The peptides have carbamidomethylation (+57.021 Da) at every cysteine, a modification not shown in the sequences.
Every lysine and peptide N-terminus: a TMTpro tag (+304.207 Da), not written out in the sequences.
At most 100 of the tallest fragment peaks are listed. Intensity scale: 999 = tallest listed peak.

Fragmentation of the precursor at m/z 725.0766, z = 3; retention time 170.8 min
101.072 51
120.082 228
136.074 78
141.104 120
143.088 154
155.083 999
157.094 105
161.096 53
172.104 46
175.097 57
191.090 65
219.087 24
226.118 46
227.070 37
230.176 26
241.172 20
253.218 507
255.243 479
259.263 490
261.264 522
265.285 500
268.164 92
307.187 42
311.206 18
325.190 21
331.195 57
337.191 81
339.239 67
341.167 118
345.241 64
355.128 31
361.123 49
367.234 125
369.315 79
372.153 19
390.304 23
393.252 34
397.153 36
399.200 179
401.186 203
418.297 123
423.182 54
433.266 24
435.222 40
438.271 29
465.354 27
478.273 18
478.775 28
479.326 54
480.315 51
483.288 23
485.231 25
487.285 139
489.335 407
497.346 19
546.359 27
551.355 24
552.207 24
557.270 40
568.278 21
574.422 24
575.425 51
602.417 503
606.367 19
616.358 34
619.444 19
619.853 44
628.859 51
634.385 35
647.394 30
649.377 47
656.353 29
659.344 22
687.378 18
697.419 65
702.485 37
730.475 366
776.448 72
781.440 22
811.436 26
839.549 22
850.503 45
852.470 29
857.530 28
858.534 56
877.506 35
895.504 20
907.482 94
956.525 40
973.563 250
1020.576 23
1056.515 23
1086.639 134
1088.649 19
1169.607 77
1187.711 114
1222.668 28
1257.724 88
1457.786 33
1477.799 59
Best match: LALQQDLTSMAPGLVIQA - secure
PTMs: only the fixed ones
Share of listed intensity explained: 26%
Backbone bonds with an ion: 10 of 17
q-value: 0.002
Residues the ladder does not order: S9-A11, P12-V15, I16-A18
Ions assigned:
  101.072 Q immonium
  226.118 int. APG
  268.164 int. PGL
  331.195 y(3)
  367.234 int. PGLV
  372.153 int. QQD
  390.304 a(1)
  418.297 b(1)
  480.315 int. PGLVI
  485.231 int. LQQD
  489.335 b(2)
  574.422 a(3)
  602.417 b(3)
  697.419 y(7)
  702.485 a(4)
  730.475 b(4)
  858.534 b(5)
  956.525 b(6)-NH3
  973.563 b(6)
  1086.639 b(7)
  1187.711 b(8)

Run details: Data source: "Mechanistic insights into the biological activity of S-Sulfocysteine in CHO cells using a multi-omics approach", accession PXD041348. The sample was prepared from Cricetulus griseus. Experimental condition: run type: fraction series; strain: CHO-K1 GS; material: cells; extract: tryptic peptides, high pH reversed-phase fraction; fraction: fraction 3. The digestion used trypsin. Note that the instrument was timsTOF Pro.